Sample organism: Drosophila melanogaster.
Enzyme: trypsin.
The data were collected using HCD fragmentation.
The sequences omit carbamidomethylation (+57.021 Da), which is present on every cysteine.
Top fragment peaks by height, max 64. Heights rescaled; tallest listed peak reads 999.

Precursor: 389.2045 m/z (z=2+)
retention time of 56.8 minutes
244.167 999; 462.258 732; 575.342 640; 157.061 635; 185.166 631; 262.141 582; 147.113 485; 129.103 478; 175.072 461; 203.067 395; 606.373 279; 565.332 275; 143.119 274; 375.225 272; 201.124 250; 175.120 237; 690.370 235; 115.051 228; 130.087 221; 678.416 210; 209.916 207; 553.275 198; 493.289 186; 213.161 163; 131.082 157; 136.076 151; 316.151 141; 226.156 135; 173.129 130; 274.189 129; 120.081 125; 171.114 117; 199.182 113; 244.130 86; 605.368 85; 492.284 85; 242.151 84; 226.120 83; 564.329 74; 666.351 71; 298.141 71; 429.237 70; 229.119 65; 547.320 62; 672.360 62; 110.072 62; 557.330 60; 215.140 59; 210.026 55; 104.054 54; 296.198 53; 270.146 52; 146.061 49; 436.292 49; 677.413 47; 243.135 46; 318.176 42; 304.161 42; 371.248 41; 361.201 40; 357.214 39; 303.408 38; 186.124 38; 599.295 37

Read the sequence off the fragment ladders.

The precursor appears at m/z 389.2045 with charge 2+; its neutral mass is 776.394 Da.

y ions: C-terminus first, starting mass water plus a proton (19.018):
y1 147.113: +128.095 = K
y2 262.141: +115.028 = D
y3 375.225: +113.084 = L/I
y4 462.258: +87.033 = S
y5 575.342: +113.084 = L/I
y6 690.370: +115.028 = D
Between the last y ion and the whole peptide (MH+): 87.03 = S

In the b series, reading runs from the N-terminus and begins at a proton (1.007):
b2 203.067: +202.060 = possibly A + M, or D + S (order not shown)
b3 316.151: +113.084 = L/I

Peptide match SDLSLDK; calc. mass 776.392 Da. The mass differences alone cannot distinguish L from I.

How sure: 0.99
Peak annotations:
y(4): 462.258
y(5): 575.342
y(2): 262.141
y(1): 147.113
y(1)-18: 129.103
a(2): 175.072
b(2): 203.067
y(3): 375.225
y(6): 690.370
y(1)-17: 130.087
b(3): 316.151
y(2)-18: 244.130
b(3)-18: 298.141
internal-DLSL: 429.237
y(6)-18: 672.360
y(5)-18: 557.330
y(3)-18: 357.214